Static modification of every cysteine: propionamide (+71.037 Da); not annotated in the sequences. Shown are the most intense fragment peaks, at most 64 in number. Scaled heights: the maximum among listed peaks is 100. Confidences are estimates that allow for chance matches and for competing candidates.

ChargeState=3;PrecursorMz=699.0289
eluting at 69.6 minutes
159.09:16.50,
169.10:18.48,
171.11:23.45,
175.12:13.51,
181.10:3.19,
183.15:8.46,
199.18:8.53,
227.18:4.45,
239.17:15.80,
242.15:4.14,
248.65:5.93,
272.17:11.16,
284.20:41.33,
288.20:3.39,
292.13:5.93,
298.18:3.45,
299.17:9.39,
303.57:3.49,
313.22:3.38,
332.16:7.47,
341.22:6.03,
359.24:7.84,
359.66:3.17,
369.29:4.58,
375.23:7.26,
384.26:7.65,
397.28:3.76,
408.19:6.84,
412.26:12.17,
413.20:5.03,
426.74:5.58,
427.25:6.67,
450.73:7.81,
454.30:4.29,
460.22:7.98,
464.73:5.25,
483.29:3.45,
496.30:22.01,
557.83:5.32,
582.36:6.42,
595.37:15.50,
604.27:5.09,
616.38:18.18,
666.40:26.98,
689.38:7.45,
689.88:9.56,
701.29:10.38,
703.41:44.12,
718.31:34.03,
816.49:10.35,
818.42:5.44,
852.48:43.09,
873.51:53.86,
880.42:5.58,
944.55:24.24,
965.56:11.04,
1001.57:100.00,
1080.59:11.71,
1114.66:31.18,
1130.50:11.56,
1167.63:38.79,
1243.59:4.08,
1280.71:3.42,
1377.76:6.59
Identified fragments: imm. W 159.09; b(2) 169.10; y(1) 175.12; y(4)++ 248.65; y(2) 288.20; b(3) 332.16; y(3) 359.24; int(PISD) 413.20; y(7)++ 426.74; b(4) 460.22; y(8)++ 483.29; y(4) 496.30; y(5) 595.37; b(6) 604.27; y(6) 666.40; y(12)++ 689.38; y(12)++ isotope 689.88; b(7)-NH3 701.29; b(7) 718.31; y(15)++ 818.42; y(7) 852.48; y(8) 965.56; y(9) 1080.59; b(11) 1130.50; y(10) 1167.63; b(12) 1243.59; y(11) 1280.71; y(12) 1377.76
Peptide: PAYQGSNPISDIWAVHALR
Confidence: firm
Formula: C95H143N27O27
Monoisotopic mass: 2094.0647 Da
Precursor mass error: +0.1 ppm
Explained intensity: 41%
Backbone bonds with an ion: 16 of 18
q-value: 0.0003
Residues whose order the peaks leave open: P1-A2, G5-S6

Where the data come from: The sample was obtained from Bos taurus. Recorded for this sample: strain: German Holstein; material: kidney cortex and medulla; medium: total mixed ration, 15% crude protein. Digestion protease: trypsin. Note that the instrument was Q Exactive HF.